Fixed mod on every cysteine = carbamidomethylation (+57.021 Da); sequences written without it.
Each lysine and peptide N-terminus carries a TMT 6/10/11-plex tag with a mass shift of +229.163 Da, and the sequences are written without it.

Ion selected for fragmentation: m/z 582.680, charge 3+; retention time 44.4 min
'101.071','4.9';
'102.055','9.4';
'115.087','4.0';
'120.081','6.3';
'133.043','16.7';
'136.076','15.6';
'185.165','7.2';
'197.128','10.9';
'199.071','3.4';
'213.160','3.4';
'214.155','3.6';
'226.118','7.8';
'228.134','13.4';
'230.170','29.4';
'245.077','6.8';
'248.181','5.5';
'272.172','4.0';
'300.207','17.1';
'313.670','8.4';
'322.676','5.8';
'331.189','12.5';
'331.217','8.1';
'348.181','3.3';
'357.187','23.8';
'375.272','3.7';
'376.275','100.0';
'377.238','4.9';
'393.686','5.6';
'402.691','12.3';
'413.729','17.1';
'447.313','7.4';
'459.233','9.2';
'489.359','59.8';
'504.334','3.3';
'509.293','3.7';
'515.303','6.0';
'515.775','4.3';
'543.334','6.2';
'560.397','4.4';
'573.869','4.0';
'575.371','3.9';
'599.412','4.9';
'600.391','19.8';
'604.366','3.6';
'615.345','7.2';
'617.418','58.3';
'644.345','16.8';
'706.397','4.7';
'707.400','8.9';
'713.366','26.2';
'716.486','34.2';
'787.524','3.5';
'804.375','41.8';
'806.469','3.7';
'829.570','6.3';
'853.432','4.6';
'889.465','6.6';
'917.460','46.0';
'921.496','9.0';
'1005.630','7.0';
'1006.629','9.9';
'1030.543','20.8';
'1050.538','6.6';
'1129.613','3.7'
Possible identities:
- TPSECLLVQIK (prob. 0.99)
PTMs: only the fixed ones; Calculated mass: 1745.0163 Da; Backbone bonds with an ion: 9 of 10; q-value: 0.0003; Protein: RNA polymerase factor sigma-54 (rpoN, A0A6P1ZBH7); Protein positions: 191-201; Measured neutral mass: 1745.018 Da; Stretches of unproven order: P2-S3
Fragment annotation: 376.275 y1 | 489.359 y2 | 617.418 y3 | 716.486 y4 | 829.570 y5 | 331.217 b1 | 515.303 b3 | 644.345 b4 | 804.375 b5 | 917.460 b6 | 1030.543 b7 | 1129.613 b8 | 600.391 y3-NH3 | 543.334 y7-NH3++ | 889.465 a6 | 185.165 int LV-CO | 213.160 int LV | 228.134 int VQ | 101.071 imm. Q | 102.055 imm. E | 133.043 imm. C(cam) | 230.170 intact tag

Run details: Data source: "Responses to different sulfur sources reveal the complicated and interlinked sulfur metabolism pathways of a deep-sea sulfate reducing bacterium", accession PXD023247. The sample was taken from Oceanidesulfovibrio marinus. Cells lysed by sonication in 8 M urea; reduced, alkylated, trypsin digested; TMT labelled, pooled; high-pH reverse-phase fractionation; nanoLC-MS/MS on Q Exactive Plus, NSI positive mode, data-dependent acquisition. Sample conditions: run type: fraction series; strain: CS1; material: cells. The proteins underwent trypsin digestion. MS2 spectra: HCD, acquired on Q Exactive Plus.